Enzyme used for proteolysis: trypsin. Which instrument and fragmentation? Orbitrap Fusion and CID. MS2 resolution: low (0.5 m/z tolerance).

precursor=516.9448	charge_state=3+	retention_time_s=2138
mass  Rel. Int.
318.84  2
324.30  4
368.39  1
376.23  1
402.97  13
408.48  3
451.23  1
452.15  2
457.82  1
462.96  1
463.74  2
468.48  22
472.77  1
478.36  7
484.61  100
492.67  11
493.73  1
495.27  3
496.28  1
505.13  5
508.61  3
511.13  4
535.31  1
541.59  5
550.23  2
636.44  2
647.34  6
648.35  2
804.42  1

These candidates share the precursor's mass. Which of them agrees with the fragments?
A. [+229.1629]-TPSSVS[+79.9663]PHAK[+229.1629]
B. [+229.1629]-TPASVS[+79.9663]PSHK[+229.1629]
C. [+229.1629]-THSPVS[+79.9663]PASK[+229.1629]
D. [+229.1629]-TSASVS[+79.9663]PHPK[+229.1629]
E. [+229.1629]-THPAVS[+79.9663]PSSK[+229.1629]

It is E, [+229.1629]-THPAVS[+79.9663]PSSK[+229.1629].

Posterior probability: 99%
Matched peaks:
y4+ 647.34
y4++ 324.30
y7++ 492.67
y8++ 541.59
b2+ 468.48
b4+ 636.44
y6-H3PO4++ 408.48
b6-H3PO4+ 804.42
b6-H3PO4++ 402.97
b8-H3PO4++ 495.27
prec-H3PO4+++ 484.61
prec-H2O+++ 511.13
y4+ isotope 648.35